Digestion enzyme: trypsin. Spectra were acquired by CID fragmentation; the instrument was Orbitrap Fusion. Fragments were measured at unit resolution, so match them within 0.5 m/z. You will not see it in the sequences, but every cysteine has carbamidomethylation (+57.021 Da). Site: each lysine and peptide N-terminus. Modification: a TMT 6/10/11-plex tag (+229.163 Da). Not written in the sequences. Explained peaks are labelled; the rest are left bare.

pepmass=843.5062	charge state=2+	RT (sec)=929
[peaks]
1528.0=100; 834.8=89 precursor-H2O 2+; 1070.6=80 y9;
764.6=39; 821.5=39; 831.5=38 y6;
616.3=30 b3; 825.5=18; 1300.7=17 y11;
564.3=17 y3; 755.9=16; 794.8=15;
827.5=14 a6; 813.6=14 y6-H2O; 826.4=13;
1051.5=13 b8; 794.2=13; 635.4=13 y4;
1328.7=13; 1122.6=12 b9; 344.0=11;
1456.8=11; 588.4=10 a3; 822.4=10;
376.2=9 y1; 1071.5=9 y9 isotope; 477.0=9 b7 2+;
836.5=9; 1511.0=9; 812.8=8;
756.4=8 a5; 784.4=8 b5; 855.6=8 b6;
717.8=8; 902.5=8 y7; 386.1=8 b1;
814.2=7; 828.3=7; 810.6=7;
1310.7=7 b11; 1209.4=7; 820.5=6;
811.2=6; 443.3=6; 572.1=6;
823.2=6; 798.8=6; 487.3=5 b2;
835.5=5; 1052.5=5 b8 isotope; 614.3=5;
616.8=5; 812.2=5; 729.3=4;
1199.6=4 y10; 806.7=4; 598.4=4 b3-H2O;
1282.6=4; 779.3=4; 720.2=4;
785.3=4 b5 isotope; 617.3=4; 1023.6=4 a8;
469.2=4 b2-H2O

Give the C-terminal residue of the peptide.
That is lysine (K).

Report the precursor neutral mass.
That works out to 1684.998 Da: (m/z − 1.00728) × 2.

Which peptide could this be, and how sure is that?
RTEPAAPVASTK
Confidence: 0.99

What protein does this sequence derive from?
Cell division protein DamX (damX, Q8X826), residues 285 to 296.

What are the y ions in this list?
y1, y3, y4, y6, y7, y9, y10 and y11.

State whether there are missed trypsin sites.
1 missed, following R1.

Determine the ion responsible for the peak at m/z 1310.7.
It is b11 at m/z 1310.7: the first 11 residues (RTEPAAPVAST), charge 1+.